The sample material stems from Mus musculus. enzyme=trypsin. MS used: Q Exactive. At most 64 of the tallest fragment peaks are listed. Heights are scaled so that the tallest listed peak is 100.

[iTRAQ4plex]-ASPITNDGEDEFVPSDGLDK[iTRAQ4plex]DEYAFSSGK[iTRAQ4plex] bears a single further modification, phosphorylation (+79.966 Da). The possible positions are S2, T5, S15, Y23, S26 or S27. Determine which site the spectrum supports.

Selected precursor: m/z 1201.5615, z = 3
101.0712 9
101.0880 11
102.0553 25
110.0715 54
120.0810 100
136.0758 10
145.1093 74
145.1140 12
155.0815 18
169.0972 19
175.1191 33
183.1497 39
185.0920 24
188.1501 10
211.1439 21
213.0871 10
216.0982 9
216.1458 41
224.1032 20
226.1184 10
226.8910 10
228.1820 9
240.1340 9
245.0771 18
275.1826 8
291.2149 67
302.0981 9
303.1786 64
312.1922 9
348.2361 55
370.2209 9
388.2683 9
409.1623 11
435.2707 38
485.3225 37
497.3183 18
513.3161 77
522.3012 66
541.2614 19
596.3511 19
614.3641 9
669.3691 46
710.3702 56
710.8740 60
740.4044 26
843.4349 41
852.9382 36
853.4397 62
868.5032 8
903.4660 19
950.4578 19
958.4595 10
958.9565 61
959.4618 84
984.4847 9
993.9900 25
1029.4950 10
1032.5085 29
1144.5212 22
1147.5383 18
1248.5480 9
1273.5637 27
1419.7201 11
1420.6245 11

site: S15 | peptide: [iTRAQ4plex]-ASPITNDGEDEFVPS[Phospho]DGLDK[iTRAQ4plex]DEYAFSSGK[iTRAQ4plex]. S15, not Y23, is consistent with y10(2+) at 710.3702, y13(2+) at 852.9382 and y8 at 1032.5085. b7 at 843.4349, b10 at 1144.5212 and b11 at 1273.5637 can be explained by S15 but not by T5. S15 fits y4 at 522.3012, y5 at 669.3691 and y10(2+) at 710.3702; the alternative, S26, fails to.

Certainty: 90%
Labelled peaks:
291.2149 y1
348.2361 y2
435.2707 y3
522.3012 y4
669.3691 y5
740.4044 y6
903.4660 y7
1032.5085 y8
1147.5383 y9
1419.7201 y10
710.3702 y10(2+)
852.9382 y13(2+)
216.1458 b1
303.1786 b2
513.3161 b4
614.3641 b5
843.4349 b7
1029.4950 b9
1144.5212 b10
1273.5637 b11
1420.6245 b12
596.3511 b5-H2O
188.1501 a1
275.1826 a2
485.3225 a4
183.1497 int(PI-CO)
185.0920 int(SP)
211.1439 int(PI)
216.0982 int(TN)
245.0771 int(ED)
302.0981 int(DGE)
312.1922 int(PIT)
541.2614 int(PITND)
102.0553 immonium E
120.0810 immonium F
136.0758 immonium Y
145.1093 intact tag
710.8740 y10(2+) M+1
853.4397 y13(2+) M+1